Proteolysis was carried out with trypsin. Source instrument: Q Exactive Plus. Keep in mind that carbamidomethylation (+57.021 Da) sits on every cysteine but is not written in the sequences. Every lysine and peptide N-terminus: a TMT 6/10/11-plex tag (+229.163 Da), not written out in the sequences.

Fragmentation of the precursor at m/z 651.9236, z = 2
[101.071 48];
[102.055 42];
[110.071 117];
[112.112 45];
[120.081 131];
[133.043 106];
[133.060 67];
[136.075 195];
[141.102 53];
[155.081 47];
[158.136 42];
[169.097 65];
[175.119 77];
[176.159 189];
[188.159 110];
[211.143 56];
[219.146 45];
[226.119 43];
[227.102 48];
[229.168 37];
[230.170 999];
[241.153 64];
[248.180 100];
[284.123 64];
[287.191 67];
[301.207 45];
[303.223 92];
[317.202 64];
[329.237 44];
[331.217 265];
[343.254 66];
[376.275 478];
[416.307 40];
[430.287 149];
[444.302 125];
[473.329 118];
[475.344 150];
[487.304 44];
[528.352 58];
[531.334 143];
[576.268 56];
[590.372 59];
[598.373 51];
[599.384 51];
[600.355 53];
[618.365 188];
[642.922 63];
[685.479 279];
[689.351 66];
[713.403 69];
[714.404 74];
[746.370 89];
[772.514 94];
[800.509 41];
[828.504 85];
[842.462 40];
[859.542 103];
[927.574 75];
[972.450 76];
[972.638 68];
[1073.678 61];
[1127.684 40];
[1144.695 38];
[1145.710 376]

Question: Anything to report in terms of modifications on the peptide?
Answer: None to report.

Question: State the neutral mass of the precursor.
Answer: 1301.833 Da; that is (m/z − 1.00728) times 2.

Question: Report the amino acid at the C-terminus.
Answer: That is lysine (K).

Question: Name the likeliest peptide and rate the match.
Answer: TLSSPLVK - secure, 99%

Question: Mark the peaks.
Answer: 230.17 is whole tag; 303.22 is a1; 331.22 is b1; 376.28 is y1; 416.31 is a2; 444.30 is b2; 475.34 is y2; 531.33 is b3; 590.37 is a4; 600.36 is b4-18; 618.37 is b4; 642.92 is prec-18^2; 685.48 is y4; 772.51 is y5; 800.51 is a6; 828.50 is b6; 859.54 is y6; 927.57 is b7; 972.64 is y7

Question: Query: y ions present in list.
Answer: y1, y2, y4, y5, y6 and y7.

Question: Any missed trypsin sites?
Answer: Missed sites: 0.

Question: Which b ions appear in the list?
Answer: b1, b2, b3, b4, b6 and b7.